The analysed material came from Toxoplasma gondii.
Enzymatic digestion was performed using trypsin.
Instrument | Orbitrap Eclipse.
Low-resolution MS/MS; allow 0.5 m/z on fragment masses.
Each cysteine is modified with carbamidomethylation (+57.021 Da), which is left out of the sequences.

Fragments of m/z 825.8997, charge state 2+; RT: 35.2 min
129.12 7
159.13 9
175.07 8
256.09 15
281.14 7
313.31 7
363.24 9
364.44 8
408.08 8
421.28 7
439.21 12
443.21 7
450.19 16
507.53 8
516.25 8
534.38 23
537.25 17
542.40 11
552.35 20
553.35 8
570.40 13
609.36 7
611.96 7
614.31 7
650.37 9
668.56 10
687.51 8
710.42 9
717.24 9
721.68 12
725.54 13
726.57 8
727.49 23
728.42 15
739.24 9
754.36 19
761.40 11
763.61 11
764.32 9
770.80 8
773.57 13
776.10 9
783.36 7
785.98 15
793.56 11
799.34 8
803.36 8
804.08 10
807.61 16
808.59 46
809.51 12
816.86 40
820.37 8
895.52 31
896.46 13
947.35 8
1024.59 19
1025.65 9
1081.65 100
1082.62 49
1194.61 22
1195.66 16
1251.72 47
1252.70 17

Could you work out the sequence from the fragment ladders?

The precursor at m/z 825.8997 with charge 2+ has a neutral mass of 1649.785 Da.

Reading from the C-terminal end, the y series starts at water plus a proton (19.018):
y1 175.07: +156.05 = R
y3 363.24: +188.17 = possibly G + M, or S + T (order not shown)
y4 450.19: +86.95 = S
y5 537.25: +87.06 = S
y6 650.37: +113.12 = L/I
y7 721.68: +71.31 = A
y8 808.59: +86.91 = S
y9 895.52: +86.93 = S
y10 1024.59: +129.07 = E
y11 1081.65: +57.06 = G
y12 1194.61: +112.96 = L/I
y13 1251.72: +57.11 = G
How far from the last y ion to MH+? 399.07 = a gap, not read here

The steps fix [399.07]GLGESSALSS[188.17]R, where a mass stands for residues that they leave open. Mass does not tell L from I, so L stands for either.

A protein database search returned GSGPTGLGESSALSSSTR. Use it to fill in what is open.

Gap 399.07 -> GSGPT (399.175)
Gap 188.17 -> ST (188.080)
Total: 1649.786 Da calculated, 1649.785 Da from the precursor.

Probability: 0.99
Ions assigned: 175.07 = y1 | 281.14 = b4-H2O | 363.24 = y3 | 439.21 = b6-H2O | 450.19 = y4 | 537.25 = y5 | 542.40 = a7 | 552.35 = b7-H2O | 553.35 = b7-H2O+i | 570.40 = b7 | 609.36 = b8-H2O | 650.37 = y6 | 721.68 = y7 | 725.54 = y15^2 | 808.59 = y8 | 809.51 = y8+i | 816.86 = p-H2O^2 | 895.52 = y9 | 896.46 = y9+i | 1024.59 = y10 | 1025.65 = y10+i | 1081.65 = y11 | 1082.62 = y11+i | 1194.61 = y12 | 1195.66 = y12+i | 1251.72 = y13 | 1252.70 = y13+i